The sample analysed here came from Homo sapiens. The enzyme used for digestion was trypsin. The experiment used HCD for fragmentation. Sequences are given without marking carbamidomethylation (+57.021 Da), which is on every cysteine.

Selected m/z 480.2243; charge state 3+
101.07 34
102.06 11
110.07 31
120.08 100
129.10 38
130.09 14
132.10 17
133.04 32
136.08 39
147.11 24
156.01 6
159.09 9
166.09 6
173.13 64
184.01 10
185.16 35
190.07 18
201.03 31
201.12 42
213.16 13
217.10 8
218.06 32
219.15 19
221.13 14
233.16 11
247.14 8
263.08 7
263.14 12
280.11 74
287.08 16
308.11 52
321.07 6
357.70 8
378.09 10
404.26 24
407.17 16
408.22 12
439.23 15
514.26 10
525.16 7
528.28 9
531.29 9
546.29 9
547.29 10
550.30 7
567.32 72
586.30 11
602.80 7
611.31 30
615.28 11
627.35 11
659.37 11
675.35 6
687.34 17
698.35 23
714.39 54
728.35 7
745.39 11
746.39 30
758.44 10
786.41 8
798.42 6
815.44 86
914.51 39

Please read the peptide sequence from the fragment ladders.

The precursor ion at m/z 480.2243 carries charge 3+, so its neutral mass is 1437.651 Da.

y series (read from the C-terminus; start 19.018, water plus a proton):
y1 147.11: +128.09 = K
y3 404.26: +257.15 = perhaps E + K, or R + T (order unknown)
y4 567.32: +163.06 = Y
y5 714.39: +147.07 = F
y6 815.44: +101.05 = T
y7 914.51: +99.07 = V
What remains between the final y ion and the whole peptide (MH+)? 524.15 = residues left unassigned

b ions read from the N-terminal end; the starting point is a proton (1.007):
b2 218.06: +217.05 = perhaps C(+57.02) + G (order unknown)
b3 378.09: +160.03 = C(+57.02)
b4 525.16: +147.07 = F

What the steps support is [gap 217.05]CFVTFY[gap 257.15]K; they leave the rest open.

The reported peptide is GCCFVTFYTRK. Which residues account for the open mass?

Gap 217.05 -> GC(+57.02) (217.052)
Gap 257.15 -> TR (257.149)
The whole peptide comes to 1437.653 Da, against 1437.651 measured.

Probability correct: 99%
Matched peaks: 120.08 [F immonium], 129.10 [y1-18], 130.09 [y1-17], 133.04 [C(cam) immonium], 136.08 [Y immonium], 147.11 [y1], 173.13 [VT-28 internal], 190.07 [a2], 201.12 [VT internal], 218.06 [b2], 219.15 [FV-28 internal], 247.14 [FV internal], 280.11 [CF-28 internal], 308.11 [CF internal], 321.07 [CC internal], 357.70 [y5^2], 378.09 [b3], 404.26 [y3], 407.17 [CFV internal], 408.22 [y6^2], 525.16 [b4], 531.29 [y8^2], 550.30 [y4-17], 567.32 [y4], 611.31 [y9^2], 714.39 [y5], 798.42 [y6-17], 815.44 [y6], 914.51 [y7]